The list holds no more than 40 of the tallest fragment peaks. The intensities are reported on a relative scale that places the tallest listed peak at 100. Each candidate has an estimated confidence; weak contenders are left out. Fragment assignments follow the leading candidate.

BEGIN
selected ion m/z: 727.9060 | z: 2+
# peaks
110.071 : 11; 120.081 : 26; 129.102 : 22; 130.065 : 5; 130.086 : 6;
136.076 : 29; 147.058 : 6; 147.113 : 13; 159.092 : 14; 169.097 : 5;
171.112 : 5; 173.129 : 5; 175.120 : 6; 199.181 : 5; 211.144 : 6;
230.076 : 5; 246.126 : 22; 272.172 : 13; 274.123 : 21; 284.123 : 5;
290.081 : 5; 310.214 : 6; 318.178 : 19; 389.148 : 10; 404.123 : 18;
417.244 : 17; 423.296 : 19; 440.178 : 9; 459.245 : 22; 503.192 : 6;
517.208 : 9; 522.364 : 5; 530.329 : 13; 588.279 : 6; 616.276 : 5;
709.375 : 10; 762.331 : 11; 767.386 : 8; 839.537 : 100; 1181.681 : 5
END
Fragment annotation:
147.113	y1 +K
318.178	y3 +GN
417.244	y4 +V
530.329	y5 +L
839.537	y8 +PIV
1181.681	y11 +DNI
274.123	b2 +VC[Propionamide]
389.148	b3 +D
503.192	b4 +N
616.276	b5 +I
129.102	y1-H2O
130.086	y1-NH3
246.126	a2
588.279	a5
211.144	IP internal
230.076	DN internal
290.081	C[Propionamide]D internal
310.214	PIV internal
404.123	C[Propionamide]DN internal
423.296	IPIV internal
517.208	C[Propionamide]DNI internal
522.364	PIVLV internal
Ranked matches:
1) VC[Propionamide]DNIPIVLVGNK | moderate

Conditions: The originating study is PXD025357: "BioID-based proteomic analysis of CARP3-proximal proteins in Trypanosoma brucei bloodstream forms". Sample origin: Trypanosoma brucei. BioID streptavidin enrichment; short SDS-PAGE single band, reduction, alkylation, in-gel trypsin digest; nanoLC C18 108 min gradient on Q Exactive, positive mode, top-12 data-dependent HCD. Recorded for this sample: material: cells; time: bloodstream form. Digested with trypsin. Instrument | Q Exactive. Note that fragments of known charge are reported as if singly charged.